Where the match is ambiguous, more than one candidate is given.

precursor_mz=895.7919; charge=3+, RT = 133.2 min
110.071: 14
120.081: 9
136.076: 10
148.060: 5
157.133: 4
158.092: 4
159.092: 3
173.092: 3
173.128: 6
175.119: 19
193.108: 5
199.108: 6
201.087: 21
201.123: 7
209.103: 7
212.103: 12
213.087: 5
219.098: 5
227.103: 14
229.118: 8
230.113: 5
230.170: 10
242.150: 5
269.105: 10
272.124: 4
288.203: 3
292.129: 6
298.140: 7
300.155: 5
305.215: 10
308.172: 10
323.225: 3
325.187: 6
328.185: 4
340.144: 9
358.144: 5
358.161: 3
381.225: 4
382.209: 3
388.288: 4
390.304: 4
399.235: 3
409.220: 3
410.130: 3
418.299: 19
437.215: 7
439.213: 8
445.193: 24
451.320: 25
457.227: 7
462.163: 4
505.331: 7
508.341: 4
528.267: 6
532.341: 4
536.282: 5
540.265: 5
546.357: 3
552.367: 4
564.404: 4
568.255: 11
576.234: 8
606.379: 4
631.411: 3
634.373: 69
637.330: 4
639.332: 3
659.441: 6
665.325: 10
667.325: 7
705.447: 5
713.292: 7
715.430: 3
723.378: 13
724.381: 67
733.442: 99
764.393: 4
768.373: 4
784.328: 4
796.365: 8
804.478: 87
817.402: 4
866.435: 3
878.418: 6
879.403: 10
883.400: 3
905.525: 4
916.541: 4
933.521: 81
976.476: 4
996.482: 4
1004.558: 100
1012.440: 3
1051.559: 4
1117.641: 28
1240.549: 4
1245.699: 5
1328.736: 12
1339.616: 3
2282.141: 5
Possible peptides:
1) (+304.21)-LSEVAEAIQTVEVEVAHMPEAE, 0.99
Modified residues: a TMTpro tag on the N-terminus | Calculated monoisotopic mass: 2684.3540 Da | Mass error: -0.0 ppm | Bond coverage: 19 of 21 | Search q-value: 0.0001 | From protein: Zinc finger and BTB domain-containing protein 11 (Zbtb11, G5E8B9) | Protein positions: 1029-1050 | Order taken from the database: E12-V13, P19-E20
Labelled peaks: 110.071: imm(H), 148.060: y1, 173.128: int(TV-CO), 199.108: int(PE-CO), 201.087: y2-H2O, 201.123: int(TV), 209.103: int(AH), 212.103: int(QT-H2O), 219.098: y2, 227.103: int(PE), 229.118: int(EV), 230.113: int(QT), 242.150: int(IQ), 269.105: int(HM), 272.124: int(AEA), 298.140: int(PEA), 300.155: int(EVA), 305.215: tag ion, 308.172: int(VAH), 328.185: int(VEV), 340.144: int(AHM), 358.144: int(MPE), 358.161: int(EVE), 390.304: a1, 418.299: b1, 437.215: int(EVAH), 439.213: int(VAHM), 445.193: y4, 457.227: int(VEVE), 505.331: b2, 576.234: y5, 606.379: a3, 634.373: b3, 705.447: a4, 713.292: y6, 715.430: b4-H2O, 733.442: b4, 784.328: y7, 804.478: b5, 883.400: y8, 905.525: a6, 933.521: b6, 1004.558: b7, 1012.440: y9, 1117.641: b8, 1240.549: y11, 1245.699: b9, 1328.736: b10-H2O, 1339.616: y12

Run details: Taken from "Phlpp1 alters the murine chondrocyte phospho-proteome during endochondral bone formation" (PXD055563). Origin (species): Mus musculus. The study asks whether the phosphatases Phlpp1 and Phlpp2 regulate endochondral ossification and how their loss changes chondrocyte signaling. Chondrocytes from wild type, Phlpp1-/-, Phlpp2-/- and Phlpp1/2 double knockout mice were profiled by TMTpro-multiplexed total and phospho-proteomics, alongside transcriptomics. Conditions of this sample: material: chondrocytes; extract: total protein (unenriched); fraction: 07. Proteolysis: trypsin. Run on Orbitrap Fusion Lumos.